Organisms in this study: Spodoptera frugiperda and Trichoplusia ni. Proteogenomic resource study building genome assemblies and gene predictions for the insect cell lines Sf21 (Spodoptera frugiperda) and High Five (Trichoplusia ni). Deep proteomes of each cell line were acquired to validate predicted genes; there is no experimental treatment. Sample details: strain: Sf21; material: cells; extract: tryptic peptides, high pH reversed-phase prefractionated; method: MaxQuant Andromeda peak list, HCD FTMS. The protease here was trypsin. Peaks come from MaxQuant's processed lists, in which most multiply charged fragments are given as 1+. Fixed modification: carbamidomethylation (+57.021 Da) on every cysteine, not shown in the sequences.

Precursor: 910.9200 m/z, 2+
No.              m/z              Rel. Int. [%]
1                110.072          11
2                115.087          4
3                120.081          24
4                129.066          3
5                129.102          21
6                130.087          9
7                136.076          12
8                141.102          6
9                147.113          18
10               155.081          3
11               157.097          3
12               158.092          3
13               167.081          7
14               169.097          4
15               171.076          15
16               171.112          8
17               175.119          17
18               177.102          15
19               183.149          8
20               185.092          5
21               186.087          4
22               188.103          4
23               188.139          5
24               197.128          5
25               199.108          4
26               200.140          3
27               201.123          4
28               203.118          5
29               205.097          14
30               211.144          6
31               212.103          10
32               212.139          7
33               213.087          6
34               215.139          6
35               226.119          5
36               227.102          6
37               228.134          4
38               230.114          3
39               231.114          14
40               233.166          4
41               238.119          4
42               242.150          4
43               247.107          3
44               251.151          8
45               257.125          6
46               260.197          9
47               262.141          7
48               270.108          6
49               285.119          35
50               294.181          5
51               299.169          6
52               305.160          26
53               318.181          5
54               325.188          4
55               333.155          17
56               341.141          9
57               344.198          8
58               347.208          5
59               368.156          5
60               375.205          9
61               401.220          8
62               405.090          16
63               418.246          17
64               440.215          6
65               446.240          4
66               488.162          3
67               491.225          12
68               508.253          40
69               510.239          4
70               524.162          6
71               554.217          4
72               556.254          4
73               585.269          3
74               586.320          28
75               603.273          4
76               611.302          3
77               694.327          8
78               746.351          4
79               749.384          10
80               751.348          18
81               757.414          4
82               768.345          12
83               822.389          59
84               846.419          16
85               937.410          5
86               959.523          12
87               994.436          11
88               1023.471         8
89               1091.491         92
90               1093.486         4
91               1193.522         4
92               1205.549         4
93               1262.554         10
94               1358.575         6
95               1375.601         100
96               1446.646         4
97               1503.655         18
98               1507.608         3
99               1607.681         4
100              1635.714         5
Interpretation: GFIGAP[+15.9949]GNPGDAGWP[+15.9949]GYR, 0.75
Peak annotations: {"y1+": 175.119, "y4+": 508.253, "y5+": 694.327, "y6+": 751.348, "y7+": 822.389, "y8+": 937.410, "y9+": 994.436, "y10+": 1091.491, "y11+": 1205.549, "y11++": 603.273, "y12+": 1262.554, "y13+": 1375.601, "y14+": 1446.646, "y15+": 1503.655, "b2+": 205.097, "b3+": 318.181, "b4+": 375.205, "b5+": 446.240, "y1-NH3+": 158.092, "y4-NH3+": 491.225, "y13-NH3+": 1358.575, "a2+": 177.102, "a4+": 347.208, "a5+": 418.246, "internal-GA": 129.066, "internal-PG": 155.081, "internal-AP[+15.9949]-CO": 157.097, "internal-P[+15.9949]G": 171.076, "internal-IG": 171.112, "internal-AP[+15.9949]": 185.092, "internal-NP": 212.103, "internal-IGA": 242.150, "internal-PGD": 270.108, "internal-P[+15.9949]GN": 285.119, "internal-P[+15.9949]GNPGD": 554.217, "imm(F)": 120.081, "imm(Y)": 136.076}